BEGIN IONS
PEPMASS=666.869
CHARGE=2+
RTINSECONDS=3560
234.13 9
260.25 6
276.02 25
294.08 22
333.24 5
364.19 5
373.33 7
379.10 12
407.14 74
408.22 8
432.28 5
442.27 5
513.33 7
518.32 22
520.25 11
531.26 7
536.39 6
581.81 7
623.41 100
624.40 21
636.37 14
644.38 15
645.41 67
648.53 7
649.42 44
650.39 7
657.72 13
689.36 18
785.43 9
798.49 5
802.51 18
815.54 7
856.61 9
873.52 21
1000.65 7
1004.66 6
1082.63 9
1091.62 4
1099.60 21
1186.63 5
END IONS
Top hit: VAASMALK[Carbamyl]NAVSK, 90%
Mods: carbamylation on K8 | Intensity explained: 35% | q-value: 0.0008 | From protein: Elongation factor G (fusA, P80868) | Neutral mass: 1331.723 Da
Peaks accounted for: 234.13: y2+; 333.24: y3+; 518.32: y5+; 689.36: y6+; 802.51: y7+; 873.52: y8+; 1004.66: y9+; 1091.62: y10+; 581.81: y11++; 531.26: b6+; 644.38: b7+; 815.54: b8+; 1000.65: b10+; 1099.60: b11+; 1186.63: b12+; 785.43: y7-NH3+; 856.61: y8-NH3+; 442.27: b5-H2O+; 513.33: b6-H2O+; 798.49: b8-NH3+; 1082.63: b11-NH3+; 432.28: a5+; 657.72: p-H2O++

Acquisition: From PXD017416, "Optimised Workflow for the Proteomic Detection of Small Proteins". The origin of the sample is Bacillus subtilis subsp. subtilis str. 168. The protein sample was treated with trypsin for digestion. Fragmented using CID. The fragment scans are low resolution (about ±0.5 m/z).